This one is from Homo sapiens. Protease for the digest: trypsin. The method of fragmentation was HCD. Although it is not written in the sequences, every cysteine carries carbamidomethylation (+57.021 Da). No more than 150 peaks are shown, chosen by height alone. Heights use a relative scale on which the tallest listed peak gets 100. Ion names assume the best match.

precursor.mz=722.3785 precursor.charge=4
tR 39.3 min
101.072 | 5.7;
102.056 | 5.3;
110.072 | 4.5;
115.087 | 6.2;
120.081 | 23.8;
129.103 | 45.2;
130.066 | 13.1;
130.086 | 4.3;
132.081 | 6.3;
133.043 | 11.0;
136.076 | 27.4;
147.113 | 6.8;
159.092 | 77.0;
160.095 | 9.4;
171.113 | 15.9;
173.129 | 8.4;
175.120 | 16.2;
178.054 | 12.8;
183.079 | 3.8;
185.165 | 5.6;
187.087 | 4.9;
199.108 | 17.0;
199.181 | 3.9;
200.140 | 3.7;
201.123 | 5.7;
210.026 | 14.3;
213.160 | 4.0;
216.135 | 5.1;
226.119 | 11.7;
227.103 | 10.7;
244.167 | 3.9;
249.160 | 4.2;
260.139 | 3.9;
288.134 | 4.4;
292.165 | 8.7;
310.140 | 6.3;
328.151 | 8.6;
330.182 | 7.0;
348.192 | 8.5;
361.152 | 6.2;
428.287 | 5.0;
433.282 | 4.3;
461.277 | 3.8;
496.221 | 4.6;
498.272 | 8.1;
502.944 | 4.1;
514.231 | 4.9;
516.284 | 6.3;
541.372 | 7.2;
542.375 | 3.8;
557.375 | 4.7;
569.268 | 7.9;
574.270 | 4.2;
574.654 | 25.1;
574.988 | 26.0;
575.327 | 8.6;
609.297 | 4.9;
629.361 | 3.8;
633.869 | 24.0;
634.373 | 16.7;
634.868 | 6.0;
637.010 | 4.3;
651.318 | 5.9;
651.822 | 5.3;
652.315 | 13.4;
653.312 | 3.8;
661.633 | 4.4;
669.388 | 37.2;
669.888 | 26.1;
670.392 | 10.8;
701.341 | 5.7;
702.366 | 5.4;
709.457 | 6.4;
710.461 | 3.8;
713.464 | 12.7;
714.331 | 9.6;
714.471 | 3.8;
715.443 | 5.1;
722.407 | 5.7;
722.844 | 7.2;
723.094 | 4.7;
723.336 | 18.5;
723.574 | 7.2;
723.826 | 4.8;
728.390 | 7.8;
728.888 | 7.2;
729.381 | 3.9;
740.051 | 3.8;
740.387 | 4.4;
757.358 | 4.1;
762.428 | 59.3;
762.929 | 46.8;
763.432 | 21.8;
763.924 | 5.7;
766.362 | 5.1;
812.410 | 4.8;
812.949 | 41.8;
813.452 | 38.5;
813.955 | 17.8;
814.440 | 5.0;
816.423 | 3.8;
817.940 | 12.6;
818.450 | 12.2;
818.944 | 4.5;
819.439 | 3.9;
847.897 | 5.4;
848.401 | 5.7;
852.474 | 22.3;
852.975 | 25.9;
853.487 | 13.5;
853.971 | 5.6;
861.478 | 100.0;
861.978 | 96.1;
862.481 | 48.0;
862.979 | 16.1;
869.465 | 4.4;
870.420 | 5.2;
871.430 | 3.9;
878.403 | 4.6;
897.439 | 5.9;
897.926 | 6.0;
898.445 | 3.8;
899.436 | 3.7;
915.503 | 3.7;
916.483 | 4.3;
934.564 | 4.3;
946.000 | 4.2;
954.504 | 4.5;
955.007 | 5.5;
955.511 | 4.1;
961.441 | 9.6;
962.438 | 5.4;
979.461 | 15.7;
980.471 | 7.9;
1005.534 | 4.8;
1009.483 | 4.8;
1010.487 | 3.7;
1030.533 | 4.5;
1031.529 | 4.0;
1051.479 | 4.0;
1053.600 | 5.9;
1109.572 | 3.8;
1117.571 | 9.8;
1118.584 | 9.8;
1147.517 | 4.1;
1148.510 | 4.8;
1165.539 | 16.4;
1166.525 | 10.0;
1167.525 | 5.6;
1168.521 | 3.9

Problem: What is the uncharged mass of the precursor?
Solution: 2885.485 Da [(m/z − 1.00728) × 4].

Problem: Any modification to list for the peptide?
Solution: No, none.

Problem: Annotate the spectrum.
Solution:
* 175.120 = y_1
* 557.375 = y_5
* 713.464 = y_7
* 1053.600 = y_10
* 633.869 = y_12 2+
* 669.388 = y_13 2+
* 762.428 = y_14 2+
* 812.949 = y_15 2+
* 861.478 = y_16 2+
* 574.654 = y_16 3+
* 954.504 = y_17 2+
* 292.165 = b_2
* 652.315 = b_5
* 878.403 = b_7
* 979.461 = b_8
* 1165.539 = b_9
* 852.474 = y_16-H2O 2+
* 852.975 = y_16-NH3 2+
* 946.000 = y_17-NH3 2+
* 961.441 = b_8-H2O
* 1147.517 = b_9-H2O
* 1148.510 = b_9-NH3
* 574.270 = b_9-H2O 2+
* 766.362 = b_12-H2O 2+
* 171.113 = int VA
* 173.129 = int SL-CO
* 185.165 = int VL-CO
* 199.108 = int PT
* 201.123 = int SL
* 213.160 = int VL
* 216.135 = int KS
* 226.119 = int PQ
* 227.103 = int PE
* 260.139 = int TW-CO
* 288.134 = int TW
* 310.140 = int PET-H2O
* 328.151 = int PET
* 361.152 = int SLC
* 514.231 = int PETW
* 101.072 = Imm-Q
* 102.056 = Imm-E
* 133.043 = Imm-C(cam)
* 136.076 = Imm-Y
* 159.092 = Imm-W
* 160.095 = Imm-W iso1
* 574.988 = y_16 3+ iso1
* 575.327 = y_16 3+ iso2
* 634.373 = y_12 2+ iso1
* 653.312 = b_5 iso1
* 669.888 = y_13 2+ iso1
* 670.392 = y_13 2+ iso2
* 714.471 = y_7 iso1
* 762.929 = y_14 2+ iso1
* 763.432 = y_14 2+ iso2
* 813.452 = y_15 2+ iso1
* 813.955 = y_15 2+ iso2
* 861.978 = y_16 2+ iso1
* 862.481 = y_16 2+ iso2
* 862.979 = y_16 2+ iso3
* 955.007 = y_17 2+ iso1
* 955.511 = y_17 2+ iso2
* 962.438 = b_8-H2O iso1
* 980.471 = b_8 iso1

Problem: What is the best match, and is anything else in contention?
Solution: YKSLCPETWPTWAGRPQDGVAVLVR
Certainty: 0.98

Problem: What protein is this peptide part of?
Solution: Unconventional myosin-Ic (MYO1C, O00159), residues 675 to 699.

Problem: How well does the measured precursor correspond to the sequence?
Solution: By calculation the m/z is 722.3734, which means an error of +7.0 ppm.